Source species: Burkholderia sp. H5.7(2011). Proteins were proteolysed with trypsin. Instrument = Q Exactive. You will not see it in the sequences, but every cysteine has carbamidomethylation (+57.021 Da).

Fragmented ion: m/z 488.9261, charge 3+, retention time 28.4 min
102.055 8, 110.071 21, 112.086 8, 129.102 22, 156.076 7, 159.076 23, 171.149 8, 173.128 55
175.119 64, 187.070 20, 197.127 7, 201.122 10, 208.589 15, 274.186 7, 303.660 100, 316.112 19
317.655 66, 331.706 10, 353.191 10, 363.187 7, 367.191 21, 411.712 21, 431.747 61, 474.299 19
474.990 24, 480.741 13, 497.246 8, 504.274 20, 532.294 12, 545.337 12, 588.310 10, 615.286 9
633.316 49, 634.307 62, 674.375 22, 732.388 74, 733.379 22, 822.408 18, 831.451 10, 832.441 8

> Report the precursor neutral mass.
In daltons, 1463.756, from (m/z − 1.00728) × 3.

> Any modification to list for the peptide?
No modifications to list.

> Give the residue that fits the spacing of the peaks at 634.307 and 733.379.
The residue mass of valine (V) is 99.068, which matches the gap of 99.072.

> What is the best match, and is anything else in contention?
GRPEGHVVEVTER (99%)

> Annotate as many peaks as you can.
102.055 immonium E; 110.071 immonium H; 112.086 immonium R-NH3; 159.076 internal EG-CO; 173.128 internal VT-CO; 175.119 y1; 187.070 internal EG; 201.122 internal VT; 317.655 b6 2+; 367.191 b7 2+; 497.246 b5; 504.274 y4; 633.316 y5; 634.307 b6; 732.388 y6; 733.379 b7; 831.451 y7; 832.441 b8

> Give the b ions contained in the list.
b5, b6, b7 and b8.

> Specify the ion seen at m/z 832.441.
m/z 832.441 = b8; the first 8 residues (GRPEGHVV), charge 1+.

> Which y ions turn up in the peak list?
y1, y4, y5, y6 and y7.